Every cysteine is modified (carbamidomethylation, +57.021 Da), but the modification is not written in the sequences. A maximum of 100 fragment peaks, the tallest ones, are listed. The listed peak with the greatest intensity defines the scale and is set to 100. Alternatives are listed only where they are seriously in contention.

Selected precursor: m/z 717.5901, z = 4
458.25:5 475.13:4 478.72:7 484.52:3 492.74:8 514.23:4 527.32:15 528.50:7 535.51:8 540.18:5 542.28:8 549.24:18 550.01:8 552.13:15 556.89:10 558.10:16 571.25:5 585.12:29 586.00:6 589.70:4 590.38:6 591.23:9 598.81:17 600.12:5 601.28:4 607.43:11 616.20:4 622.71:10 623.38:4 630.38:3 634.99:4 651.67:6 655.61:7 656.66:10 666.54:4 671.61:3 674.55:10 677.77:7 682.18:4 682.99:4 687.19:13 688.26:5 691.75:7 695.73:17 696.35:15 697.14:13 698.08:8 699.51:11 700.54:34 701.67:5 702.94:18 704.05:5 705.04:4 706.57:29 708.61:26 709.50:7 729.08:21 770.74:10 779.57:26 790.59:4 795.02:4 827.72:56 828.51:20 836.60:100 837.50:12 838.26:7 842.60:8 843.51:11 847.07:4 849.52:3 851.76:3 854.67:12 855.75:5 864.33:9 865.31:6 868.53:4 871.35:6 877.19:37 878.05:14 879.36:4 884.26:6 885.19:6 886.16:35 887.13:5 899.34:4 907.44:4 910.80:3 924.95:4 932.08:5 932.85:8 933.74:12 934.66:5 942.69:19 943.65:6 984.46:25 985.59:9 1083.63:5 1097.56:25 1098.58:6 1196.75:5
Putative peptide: IDEHGADVFLVNTGWTGGGYGTGERMK - 0.99
Chemical formula: C125H187N35O41S
Calculated monoisotopic mass: 2866.3344 Da
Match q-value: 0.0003
Taxon: Bacillus subtilis
Measured neutral mass: 2866.331 Da
Labelled peaks:
- 556.89: y11++
- 607.43: y12++
- 700.54: y13++
- 729.08: y14++
- 779.57: y15++
- 836.60: y16++
- 558.10: y16+++
- 886.16: y17++
- 591.23: y17+++
- 942.69: y18++
- 623.38: b6
- 984.46: b9
- 492.74: b9++
- 1097.56: b10
- 549.24: b10++
- 1196.75: b11
- 598.81: b11++
- 706.57: b13++
- 827.72: b15++
- 864.33: b25+++
- 877.19: y17-H2O++
- 985.59: b9 iso1
- 1098.58: b10 iso1

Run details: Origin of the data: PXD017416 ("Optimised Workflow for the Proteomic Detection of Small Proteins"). Organism of origin: Bacillus subtilis subsp. subtilis str. 168. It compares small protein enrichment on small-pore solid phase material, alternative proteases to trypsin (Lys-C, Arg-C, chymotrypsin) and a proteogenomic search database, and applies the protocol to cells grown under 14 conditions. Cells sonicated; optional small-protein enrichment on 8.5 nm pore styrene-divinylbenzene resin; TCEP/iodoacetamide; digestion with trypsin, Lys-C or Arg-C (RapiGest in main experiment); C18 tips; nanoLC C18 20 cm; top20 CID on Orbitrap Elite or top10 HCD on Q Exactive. Conditions of this sample: strain: 168 trp+; material: cells; extract: Lys-C digest; method: LTQ Orbitrap Elite, CID. Digestion was done with trypsin. How were the ions fragmented? By CID. Fragments were measured at unit resolution, so match them within 0.5 m/z.